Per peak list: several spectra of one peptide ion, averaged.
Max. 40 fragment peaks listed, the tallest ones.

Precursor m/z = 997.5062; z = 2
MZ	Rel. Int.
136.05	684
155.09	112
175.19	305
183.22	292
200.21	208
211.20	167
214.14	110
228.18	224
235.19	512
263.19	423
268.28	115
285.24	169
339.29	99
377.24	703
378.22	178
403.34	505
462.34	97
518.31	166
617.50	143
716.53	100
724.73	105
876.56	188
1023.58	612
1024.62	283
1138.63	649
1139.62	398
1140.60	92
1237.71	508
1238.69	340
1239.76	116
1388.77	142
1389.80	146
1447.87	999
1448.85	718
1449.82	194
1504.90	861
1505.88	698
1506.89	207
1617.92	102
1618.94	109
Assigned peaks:
175.19: y1
235.19: a2
263.19: b2
377.24: b3
378.22: b3 iso1
403.34: y3
462.34: a4
518.31: y4
617.50: y5
716.53: y6
724.73: y12^2
876.56: y7
1023.58: y8
1024.62: y8 iso1
1138.63: y9
1139.62: y9 iso1
1237.71: y10
1238.69: y10 iso1
1447.87: y12
1448.85: y12 iso1
1504.90: y13
1505.88: y13 iso1
1617.92: y14
1618.94: y14 iso1
Peptide call: YVNLGPIVDFC(cam)VVDLDR 99%
Cleavages seen: 13 of 16; Order taken from the database: Y1-V2, P6-I7, L15-D16

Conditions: Sample origin: Zea mays. Fragmentation | HCD. Fragments were measured at unit resolution, so match them within 0.5 m/z.